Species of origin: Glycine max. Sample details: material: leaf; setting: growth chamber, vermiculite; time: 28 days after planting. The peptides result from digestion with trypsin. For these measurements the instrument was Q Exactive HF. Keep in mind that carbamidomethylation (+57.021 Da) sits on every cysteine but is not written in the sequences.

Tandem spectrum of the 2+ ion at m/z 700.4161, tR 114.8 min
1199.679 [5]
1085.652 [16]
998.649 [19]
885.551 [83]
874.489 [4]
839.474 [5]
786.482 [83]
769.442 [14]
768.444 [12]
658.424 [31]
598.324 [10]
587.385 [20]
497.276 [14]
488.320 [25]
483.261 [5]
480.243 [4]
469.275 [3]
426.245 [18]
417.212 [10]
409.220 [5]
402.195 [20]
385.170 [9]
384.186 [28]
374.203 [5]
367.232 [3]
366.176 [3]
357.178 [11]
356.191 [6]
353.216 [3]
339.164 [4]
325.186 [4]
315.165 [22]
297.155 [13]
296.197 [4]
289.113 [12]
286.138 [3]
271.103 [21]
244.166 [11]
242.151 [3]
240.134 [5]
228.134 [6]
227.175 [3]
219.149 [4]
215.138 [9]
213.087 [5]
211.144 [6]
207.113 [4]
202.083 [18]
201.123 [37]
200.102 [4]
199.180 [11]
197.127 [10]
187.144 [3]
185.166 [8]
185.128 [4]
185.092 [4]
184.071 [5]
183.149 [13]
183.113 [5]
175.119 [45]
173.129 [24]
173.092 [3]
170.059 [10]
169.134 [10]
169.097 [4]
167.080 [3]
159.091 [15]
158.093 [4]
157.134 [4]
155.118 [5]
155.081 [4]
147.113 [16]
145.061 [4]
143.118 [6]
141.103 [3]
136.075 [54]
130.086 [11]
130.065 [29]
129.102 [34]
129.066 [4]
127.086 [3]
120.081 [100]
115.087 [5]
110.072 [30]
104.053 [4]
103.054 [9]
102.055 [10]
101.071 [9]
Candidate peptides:
1) LSNSLVQAVSLLR, probability 0.99
Calculated monoisotopic mass: 1398.8195 Da
Precursor mass error: -1.3 ppm
Explained intensity: 47%
Cleavages seen: 9 of 12
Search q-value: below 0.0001
Source protein: Protein TIC110, chloroplastic (LOC100810630, I1MBI6)
Residues: 897-909
Neutral mass: 1398.818 Da
Residues whose order the peaks leave open: L1-S2, S10-L12
Matched peaks: 175.119 y1 | 488.320 y4 | 587.385 y5 | 658.424 y6 | 786.482 y7 | 885.551 y8 | 201.123 b2 | 315.165 b3 | 402.195 b4 | 158.093 y1-NH3 | 183.113 b2-H2O | 297.155 b3-H2O | 384.186 b4-H2O | 385.170 b4-NH3 | 497.276 b5-H2O | 173.129 a2 | 374.203 a4 | 184.071 SN-H2O internal | 199.180 LL-CO internal | 200.102 QA internal | 202.083 SN internal | 227.175 LL internal | 228.134 VQ internal | 271.103 SNS-H2O internal | 289.113 SNS internal | 101.071 imm. Q